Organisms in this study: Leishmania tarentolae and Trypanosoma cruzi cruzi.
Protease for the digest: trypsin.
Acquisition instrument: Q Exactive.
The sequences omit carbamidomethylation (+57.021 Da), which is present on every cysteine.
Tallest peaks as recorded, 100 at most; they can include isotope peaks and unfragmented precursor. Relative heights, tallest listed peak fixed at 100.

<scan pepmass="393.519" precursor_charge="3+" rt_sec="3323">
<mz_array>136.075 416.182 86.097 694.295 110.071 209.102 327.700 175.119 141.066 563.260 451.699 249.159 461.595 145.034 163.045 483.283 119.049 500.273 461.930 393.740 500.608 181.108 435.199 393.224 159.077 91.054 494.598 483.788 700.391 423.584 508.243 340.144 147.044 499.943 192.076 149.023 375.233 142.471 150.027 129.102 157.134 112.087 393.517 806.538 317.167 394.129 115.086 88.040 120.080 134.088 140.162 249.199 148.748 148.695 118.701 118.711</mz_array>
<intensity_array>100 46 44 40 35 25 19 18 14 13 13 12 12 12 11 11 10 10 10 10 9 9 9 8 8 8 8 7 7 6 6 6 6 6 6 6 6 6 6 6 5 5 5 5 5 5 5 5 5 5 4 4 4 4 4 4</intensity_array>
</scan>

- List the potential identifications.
  YLAHMQMER - very strong, 99%

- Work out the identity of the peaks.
  175.119 (y1 +R) | 435.199 (y3 +ME) | 563.260 (y4 +Q) | 694.295 (y5 +M) | 416.182 (y6^2 +H) | 451.699 (y7^2 +A) | 508.243 (y8^2 +L) | 209.102 (y3-H2O^2) | 249.159 (a2) | 393.517 (precursor^3) | 340.144 (int AHM) | 86.097 (L/I immonium) | 110.071 (H immonium) | 112.087 (R-NH3 immonium) | 136.075 (Y immonium)

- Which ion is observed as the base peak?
  Ion Y immonium is the peak at m/z 136.075: the immonium ion of tyrosine.

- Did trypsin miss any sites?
  No missed cleavages.

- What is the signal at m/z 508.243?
  The ion y8^2 gives the peak at m/z 508.243; it corresponds to the last 8 residues (LAHMQMER), charge 2+.